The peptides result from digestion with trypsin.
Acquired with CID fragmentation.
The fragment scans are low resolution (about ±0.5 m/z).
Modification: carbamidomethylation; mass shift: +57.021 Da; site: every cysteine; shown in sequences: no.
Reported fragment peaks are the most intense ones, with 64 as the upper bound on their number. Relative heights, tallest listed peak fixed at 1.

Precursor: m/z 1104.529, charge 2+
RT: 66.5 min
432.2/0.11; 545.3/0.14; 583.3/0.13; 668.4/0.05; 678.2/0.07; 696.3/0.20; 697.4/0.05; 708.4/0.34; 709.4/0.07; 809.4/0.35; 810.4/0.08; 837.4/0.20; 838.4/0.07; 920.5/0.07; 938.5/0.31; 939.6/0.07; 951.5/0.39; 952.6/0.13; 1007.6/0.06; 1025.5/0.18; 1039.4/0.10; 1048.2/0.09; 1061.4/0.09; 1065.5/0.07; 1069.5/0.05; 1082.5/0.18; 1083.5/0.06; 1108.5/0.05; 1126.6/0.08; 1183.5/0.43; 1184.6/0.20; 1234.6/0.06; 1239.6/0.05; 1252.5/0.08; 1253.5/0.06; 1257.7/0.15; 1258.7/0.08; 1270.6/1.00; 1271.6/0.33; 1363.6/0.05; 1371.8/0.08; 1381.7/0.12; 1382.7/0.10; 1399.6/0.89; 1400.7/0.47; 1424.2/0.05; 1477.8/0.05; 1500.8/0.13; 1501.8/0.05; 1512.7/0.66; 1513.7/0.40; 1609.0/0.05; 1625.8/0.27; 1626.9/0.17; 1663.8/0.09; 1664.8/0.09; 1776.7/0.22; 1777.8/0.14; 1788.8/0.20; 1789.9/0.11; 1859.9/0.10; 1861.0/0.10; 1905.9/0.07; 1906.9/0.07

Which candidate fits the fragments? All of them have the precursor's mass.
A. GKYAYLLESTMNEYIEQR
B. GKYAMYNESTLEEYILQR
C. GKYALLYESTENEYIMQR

(A)

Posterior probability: 99%
Peak assignments: y3 at 432.2; y4 at 545.3; b5 at 583.3; a6 at 668.4; b6-H2O at 678.2; b6 at 696.3; b6 iso1 at 697.4; y5 at 708.4; y5 iso1 at 709.4; b7 at 809.4; b7 iso1 at 810.4; y6 at 837.4; y6 iso1 at 838.4; b8-H2O at 920.5; b8 at 938.5; b8 iso1 at 939.6; y7 at 951.5; y7 iso1 at 952.6; b9-H2O at 1007.6; b9 at 1025.5; y8-NH3 at 1065.5; y8 at 1082.5; y8 iso1 at 1083.5; b10-H2O at 1108.5; b10 at 1126.6; y9 at 1183.5; y9 iso1 at 1184.6; b11-H2O at 1239.6; y10-H2O at 1252.5; b11 at 1257.7; b11 iso1 at 1258.7; y10 at 1270.6; y10 iso1 at 1271.6; b12 at 1371.8; y11-H2O at 1381.7; y11-H2O iso1 at 1382.7; y11 at 1399.6; y11 iso1 at 1400.7; b13 at 1500.8; b13 iso1 at 1501.8; y12 at 1512.7; y12 iso1 at 1513.7; y13 at 1625.8; y13 iso1 at 1626.9; b14 at 1663.8; b14 iso1 at 1664.8; b15 at 1776.7; b15 iso1 at 1777.8; y14 at 1788.8; y14 iso1 at 1789.9; y15 at 1859.9; y15 iso1 at 1861.0; b16 at 1905.9; b16 iso1 at 1906.9